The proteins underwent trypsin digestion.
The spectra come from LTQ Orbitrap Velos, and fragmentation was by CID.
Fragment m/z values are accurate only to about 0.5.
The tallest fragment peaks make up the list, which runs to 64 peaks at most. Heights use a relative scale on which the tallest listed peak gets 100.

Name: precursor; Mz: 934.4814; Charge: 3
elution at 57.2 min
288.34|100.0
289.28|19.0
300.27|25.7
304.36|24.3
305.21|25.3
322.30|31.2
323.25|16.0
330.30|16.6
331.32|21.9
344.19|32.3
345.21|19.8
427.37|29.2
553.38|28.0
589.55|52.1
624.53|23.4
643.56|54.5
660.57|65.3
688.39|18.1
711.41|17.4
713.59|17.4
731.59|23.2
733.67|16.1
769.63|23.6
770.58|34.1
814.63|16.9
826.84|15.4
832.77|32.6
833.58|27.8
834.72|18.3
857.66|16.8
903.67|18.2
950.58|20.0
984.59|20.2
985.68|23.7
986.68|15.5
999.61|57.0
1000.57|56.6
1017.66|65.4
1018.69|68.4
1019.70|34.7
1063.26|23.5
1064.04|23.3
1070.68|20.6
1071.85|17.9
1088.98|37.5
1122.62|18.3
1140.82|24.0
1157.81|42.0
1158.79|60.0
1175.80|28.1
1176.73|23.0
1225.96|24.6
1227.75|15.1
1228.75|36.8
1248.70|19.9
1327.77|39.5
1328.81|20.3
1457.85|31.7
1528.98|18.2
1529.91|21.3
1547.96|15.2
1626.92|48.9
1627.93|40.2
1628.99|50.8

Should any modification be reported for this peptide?
Yes, report an iTRAQ 8-plex tag on the N-terminus and oxidation on M2.

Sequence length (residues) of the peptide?
It contains 24 residues.

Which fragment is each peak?
288.34 y2 +LR, 589.55 y5 +TTV, 660.57 y6 +A, 731.59 y7 +A, 832.77 y8 +T, 903.67 y9 +A, 1017.66 y10 +N, 1175.80 y12 +SA, 769.63 b4, 984.59 b6 +SQ, 1228.75 b8 +ED, 1327.77 b9 +V, 1626.92 b12 +EAV, 857.66 b13^2 +S, 985.68 b16^2 +ANA, 1157.81 b20^2, 643.56 y6-NH3, 713.59 y7-H2O, 1070.68 y11-H2O, 1248.70 b22-H2O^2, 1176.73 y12 isotope, 1328.81 b9 isotope, 1627.93 b12 isotope

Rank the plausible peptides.
(itraq8)-GM(ox)FLSQEDVEAVSANATAATTVLR 0.99